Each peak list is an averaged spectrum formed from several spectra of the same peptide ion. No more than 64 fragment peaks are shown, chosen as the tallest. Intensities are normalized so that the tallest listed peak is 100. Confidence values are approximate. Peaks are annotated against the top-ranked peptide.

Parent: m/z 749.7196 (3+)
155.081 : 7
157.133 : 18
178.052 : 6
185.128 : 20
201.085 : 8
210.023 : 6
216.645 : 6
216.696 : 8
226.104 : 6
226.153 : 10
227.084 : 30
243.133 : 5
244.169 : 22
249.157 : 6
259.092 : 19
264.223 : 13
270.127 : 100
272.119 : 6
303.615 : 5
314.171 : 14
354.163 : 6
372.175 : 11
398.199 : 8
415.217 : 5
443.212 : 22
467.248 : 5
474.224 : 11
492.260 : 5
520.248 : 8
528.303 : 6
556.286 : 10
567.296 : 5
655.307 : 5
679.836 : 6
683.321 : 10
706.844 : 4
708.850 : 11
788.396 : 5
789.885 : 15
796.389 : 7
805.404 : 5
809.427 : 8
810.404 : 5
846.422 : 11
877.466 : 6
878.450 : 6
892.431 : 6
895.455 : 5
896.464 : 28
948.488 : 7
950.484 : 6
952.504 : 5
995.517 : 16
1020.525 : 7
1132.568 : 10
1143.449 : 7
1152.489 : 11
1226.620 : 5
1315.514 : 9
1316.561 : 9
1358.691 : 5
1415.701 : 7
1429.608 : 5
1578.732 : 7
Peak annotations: 264.223: y2, 809.427: y8, 896.464: y9, 995.517: y10, 1132.568: y11, 1358.691: y13, 679.836: y13++, 1415.701: y14, 1578.732: y15, 789.885: y15++, 846.422: y16++, 185.128: b2, 314.171: b3, 443.212: b4, 556.286: b5, 878.450: y9-H2O, 157.133: a2, 415.217: a4, 528.303: a5, 354.163: int EEI-H2O, 372.175: int EEI
Best match: LAEEIIYGPEHVSTGASNDIK(+4) - confident, 99%
Chemical formula: C98H151[2H]4N25O35
Share of listed intensity explained: 36%
Source protein: ATP-dependent zinc metalloprotease FtsH (ftsH, P0AAI3)
Protein positions: 474-494
Taxon: Escherichia coli
Order not shown by the fragments: L1-A2, P9-E10, T14-D19, I20-K21

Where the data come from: In terms of species, the sample is from Escherichia coli. Peptide fragmentation: HCD.